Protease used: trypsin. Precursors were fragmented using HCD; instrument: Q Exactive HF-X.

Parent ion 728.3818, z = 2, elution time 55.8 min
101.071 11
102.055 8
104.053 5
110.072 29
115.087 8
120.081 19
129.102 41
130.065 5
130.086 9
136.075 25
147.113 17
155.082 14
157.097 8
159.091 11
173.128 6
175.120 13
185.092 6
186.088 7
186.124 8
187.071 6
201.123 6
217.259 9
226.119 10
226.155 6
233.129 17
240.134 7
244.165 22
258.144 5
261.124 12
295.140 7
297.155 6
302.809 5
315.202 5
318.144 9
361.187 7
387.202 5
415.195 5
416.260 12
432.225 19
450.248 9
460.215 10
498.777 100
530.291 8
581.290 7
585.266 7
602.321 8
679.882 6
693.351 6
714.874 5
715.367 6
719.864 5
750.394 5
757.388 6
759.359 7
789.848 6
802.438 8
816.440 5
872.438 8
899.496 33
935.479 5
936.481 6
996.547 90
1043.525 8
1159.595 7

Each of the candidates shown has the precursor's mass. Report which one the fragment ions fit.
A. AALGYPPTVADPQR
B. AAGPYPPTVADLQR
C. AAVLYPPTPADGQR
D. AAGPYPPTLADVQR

The answer is B, AAGPYPPTVADLQR.

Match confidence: 99%
Labelled peaks:
175.12 y1
416.26 y3
602.32 y5
802.44 y7
899.50 y8
450.25 y8(2+)
996.55 y9
498.78 y9(2+)
1159.60 y10
297.16 b4
460.22 b5
115.09 a2
432.23 a5
719.86 precursor-NH3(2+)
155.08 GP internal
173.13 TV-CO internal
187.07 AD internal
201.12 TV internal
226.12 AGP internal
233.13 PY-CO internal
261.12 PY internal
318.14 GPY internal
415.20 GPYP internal
581.29 PPTVAD internal
101.07 immonium Q
136.08 immonium Y